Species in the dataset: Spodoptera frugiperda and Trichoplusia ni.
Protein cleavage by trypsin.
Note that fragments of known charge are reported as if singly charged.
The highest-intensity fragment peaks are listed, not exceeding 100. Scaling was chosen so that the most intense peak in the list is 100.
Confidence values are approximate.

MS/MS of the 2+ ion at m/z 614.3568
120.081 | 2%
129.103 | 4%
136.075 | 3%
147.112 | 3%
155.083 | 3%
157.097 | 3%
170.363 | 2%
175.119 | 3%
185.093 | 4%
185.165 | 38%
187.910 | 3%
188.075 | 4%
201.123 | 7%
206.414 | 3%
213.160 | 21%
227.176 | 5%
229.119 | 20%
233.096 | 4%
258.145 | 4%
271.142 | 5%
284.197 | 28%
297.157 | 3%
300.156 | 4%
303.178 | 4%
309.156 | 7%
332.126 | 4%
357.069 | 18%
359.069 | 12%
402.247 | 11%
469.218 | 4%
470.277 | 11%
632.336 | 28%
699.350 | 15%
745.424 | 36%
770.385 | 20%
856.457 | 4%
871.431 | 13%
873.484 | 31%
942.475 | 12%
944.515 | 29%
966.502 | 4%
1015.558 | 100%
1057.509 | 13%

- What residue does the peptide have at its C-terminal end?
  It is arginine (R).

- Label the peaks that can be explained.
    175.119 y(1)+
  303.178 y(3)+
  402.247 y(4)+
  632.336 y(6)+
  745.424 y(7)+
  873.484 y(8)+
  944.515 y(9)+
  1015.558 y(10)+
  213.160 b(2)+
  284.197 b(3)+
  856.457 y(8)-NH3+
  185.165 a(2)+
  129.103 internal VG-CO
  157.097 internal VG
  201.123 internal EV-CO
  229.119 internal EV
  271.142 internal AAQ

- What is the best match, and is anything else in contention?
  IVAAQLTEVGAR (0.99)

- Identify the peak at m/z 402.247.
  m/z 402.247 is labelled y(4)+, which refers to the last 4 residues (VGAR), charge 1+.

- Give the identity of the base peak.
  Peak m/z 1015.558 -> y(10)+: the last 10 residues (AAQLTEVGAR), charge 1+.